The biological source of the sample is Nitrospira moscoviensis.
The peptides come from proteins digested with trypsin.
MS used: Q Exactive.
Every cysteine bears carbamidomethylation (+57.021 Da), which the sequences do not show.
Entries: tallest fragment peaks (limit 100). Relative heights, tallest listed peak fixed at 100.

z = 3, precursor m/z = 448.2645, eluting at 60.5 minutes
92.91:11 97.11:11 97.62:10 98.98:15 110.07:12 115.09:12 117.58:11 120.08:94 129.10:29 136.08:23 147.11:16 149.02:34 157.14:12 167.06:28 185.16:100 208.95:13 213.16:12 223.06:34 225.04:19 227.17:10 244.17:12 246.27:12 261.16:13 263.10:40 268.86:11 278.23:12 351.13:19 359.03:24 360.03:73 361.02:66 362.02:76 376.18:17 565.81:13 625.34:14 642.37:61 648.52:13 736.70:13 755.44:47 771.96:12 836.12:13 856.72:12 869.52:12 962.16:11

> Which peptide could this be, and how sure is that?
VIFDLLNQRPK (confidence 99%)

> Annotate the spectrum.
m/z 147.11: y1
m/z 244.17: y2
m/z 642.37: y5
m/z 755.44: y6
m/z 565.81: y9^2
m/z 213.16: b2
m/z 129.10: y1-H2O
m/z 625.34: y5-NH3
m/z 185.16: a2
m/z 376.18: internal IFD
m/z 120.08: imm(F)

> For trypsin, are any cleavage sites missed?
No missed cleavages.